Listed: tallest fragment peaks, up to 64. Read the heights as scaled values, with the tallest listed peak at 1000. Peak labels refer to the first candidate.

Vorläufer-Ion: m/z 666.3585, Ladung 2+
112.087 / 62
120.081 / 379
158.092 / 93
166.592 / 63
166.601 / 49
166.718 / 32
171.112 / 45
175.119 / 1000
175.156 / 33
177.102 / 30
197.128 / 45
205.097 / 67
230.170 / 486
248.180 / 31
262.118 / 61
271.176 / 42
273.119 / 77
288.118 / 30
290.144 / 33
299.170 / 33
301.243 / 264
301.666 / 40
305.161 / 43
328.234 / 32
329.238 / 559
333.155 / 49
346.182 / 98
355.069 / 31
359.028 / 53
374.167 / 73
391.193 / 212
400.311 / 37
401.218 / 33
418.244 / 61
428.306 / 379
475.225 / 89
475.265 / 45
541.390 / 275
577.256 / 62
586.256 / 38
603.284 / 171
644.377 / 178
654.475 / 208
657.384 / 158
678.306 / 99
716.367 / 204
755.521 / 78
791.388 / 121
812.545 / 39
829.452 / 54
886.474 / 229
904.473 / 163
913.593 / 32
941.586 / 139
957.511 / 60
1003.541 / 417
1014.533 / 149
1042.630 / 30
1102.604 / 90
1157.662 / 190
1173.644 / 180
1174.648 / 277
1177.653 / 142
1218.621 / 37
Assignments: 175.119 -> y1 +R | 346.182 -> y4 +GGG | 475.225 -> y5 +E | 603.284 -> y6 +Q | 716.367 -> y7 +I | 829.452 -> y8 +L | 886.474 -> y9 +G | 957.511 -> y10 +A | 1014.533 -> y11 +G | 1218.621 -> y13 +GF | 171.112 -> b2 +LG | 158.092 -> y1-NH3 | 586.256 -> y6-NH3 | 262.118 -> int GFG | 299.170 -> int GAGL | 333.155 -> int GFGA | 112.087 -> R-NH3 immonium | 120.081 -> F immonium
Proposed peptides:
1. LGFGAGLIQEGGGR (99%)
Mods: none
Elemental formula: C58H94N18O18
Calculated monoisotopic mass: 1330.6993 Da
Mass error: +2.3 ppm
Intensity explained: 33%
Backbone bonds with an ion: 11 of 13
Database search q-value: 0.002
Protein match: Copper-translocating P-type ATPase (E8L03_07610, A0ABX6NF76)
Residues: 68-81
Protein's organism: Oceanidesulfovibrio marinus
Stretches of unproven order: none

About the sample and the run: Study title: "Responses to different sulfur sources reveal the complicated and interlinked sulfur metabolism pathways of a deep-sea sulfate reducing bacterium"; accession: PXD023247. Biological source: Oceanidesulfovibrio marinus. Experimental condition: run type: fraction series; strain: CS1; material: cells. Proteolysis: trypsin. The mass spectrometer used was Q Exactive Plus, with HCD as the fragmentation method.